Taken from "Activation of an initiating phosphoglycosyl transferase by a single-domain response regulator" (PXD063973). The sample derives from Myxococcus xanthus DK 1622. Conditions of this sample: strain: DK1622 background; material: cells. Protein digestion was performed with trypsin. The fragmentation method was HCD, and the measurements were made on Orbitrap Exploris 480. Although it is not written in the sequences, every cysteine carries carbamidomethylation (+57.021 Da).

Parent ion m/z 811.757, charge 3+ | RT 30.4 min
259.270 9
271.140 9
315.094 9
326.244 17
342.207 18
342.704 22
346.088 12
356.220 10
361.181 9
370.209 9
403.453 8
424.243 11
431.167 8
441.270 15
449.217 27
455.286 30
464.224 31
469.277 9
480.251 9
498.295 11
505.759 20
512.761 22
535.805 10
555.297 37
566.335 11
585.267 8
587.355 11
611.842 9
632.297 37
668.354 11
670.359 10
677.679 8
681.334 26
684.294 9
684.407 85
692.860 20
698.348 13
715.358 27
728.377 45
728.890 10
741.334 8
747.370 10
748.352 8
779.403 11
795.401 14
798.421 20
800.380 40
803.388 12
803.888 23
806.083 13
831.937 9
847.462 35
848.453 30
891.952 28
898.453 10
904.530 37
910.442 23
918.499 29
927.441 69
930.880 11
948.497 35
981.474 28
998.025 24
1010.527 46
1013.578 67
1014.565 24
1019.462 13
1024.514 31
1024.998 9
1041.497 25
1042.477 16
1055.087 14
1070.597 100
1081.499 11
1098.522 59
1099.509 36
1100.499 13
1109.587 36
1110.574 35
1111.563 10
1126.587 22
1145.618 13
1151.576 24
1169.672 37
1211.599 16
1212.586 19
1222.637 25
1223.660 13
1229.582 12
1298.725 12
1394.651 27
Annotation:
* 715.358 = y6
* 927.441 = y8
* 464.224 = y8++
* 1041.497 = y9
* 1098.522 = y10
* 1211.599 = y11
* 346.088 = b3
* 800.380 = b7
* 449.217 = b8++
* 1010.527 = b9
* 505.759 = b9++
* 1109.587 = b10
* 555.297 = b10++
* 611.842 = b11++
* 698.348 = y6-NH3
* 1081.499 = y10-NH3
* 684.294 = b6-NH3
* 806.083 = parent-NH3+++
Best match: DDDLKNVPIVIIGNPDGFAQHR 90%
Theoretical neutral mass: 2432.2448 Da; Explained intensity: 25%; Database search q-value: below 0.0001; Taxon: Myxococcus xanthus; Measured neutral mass: 2432.249 Da
Probable second peptide in the scan: VLLEVGPAQSLTAVAR, charge 2, m/z 812.48; its peaks: b3 326.244, b4 455.286, y10 1013.578, y11 1070.597, y12 1169.672